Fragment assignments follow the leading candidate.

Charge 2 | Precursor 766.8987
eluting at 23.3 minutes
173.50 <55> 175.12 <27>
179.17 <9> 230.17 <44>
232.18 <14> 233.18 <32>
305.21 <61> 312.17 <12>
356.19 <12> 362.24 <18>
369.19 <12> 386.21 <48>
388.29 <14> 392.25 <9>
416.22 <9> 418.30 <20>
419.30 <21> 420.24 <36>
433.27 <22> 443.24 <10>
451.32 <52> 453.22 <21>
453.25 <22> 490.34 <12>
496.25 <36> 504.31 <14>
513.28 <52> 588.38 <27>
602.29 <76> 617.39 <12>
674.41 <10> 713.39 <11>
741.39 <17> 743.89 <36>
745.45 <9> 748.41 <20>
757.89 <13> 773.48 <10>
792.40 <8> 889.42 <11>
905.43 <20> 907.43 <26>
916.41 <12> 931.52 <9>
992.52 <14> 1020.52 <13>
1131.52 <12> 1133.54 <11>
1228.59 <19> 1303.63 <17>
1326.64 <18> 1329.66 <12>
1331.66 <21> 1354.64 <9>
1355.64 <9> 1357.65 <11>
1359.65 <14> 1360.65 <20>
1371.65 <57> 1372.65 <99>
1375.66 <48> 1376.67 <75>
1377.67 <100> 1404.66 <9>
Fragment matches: 175.12 = y1 | 386.21 = y4 | 602.29 = y6 | 916.41 = y10 | 362.24 = b1 | 433.27 = b2 | 504.31 = b3 | 617.39 = b4 | 674.41 = b5 | 745.45 = b6 | 931.52 = b8 | 312.17 = y3-NH3 | 369.19 = y4-NH3 | 757.89 = prec-H2O(2+) | 305.21 = tag ion
First choice: (tmtpro)-GAALGAADSEGPGR - 0.99
Mods: a TMTpro tag on the N-terminus
Chemical formula: C57[13C]7H106N18[15N]2O23
Calculated monoisotopic mass: 1531.7915 Da
Precursor mass error: -5.7 ppm
Intensity explained: 22%
Bonds covered: 9 of 13
Source protein: Potassium/sodium hyperpolarization-activated cyclic nucleotide-gated channel 4 (Hcn4, Q9JKA7)
Protein's organism: Rattus norvegicus
Residues the ladder does not order: A7-D8, S9-E10, G11-G13

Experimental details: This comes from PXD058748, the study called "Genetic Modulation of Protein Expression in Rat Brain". Sampled organism(s): Rattus norvegicus. Sample details: material: whole brain. The proteins underwent trypsin digestion. Setup: Orbitrap Fusion, HCD.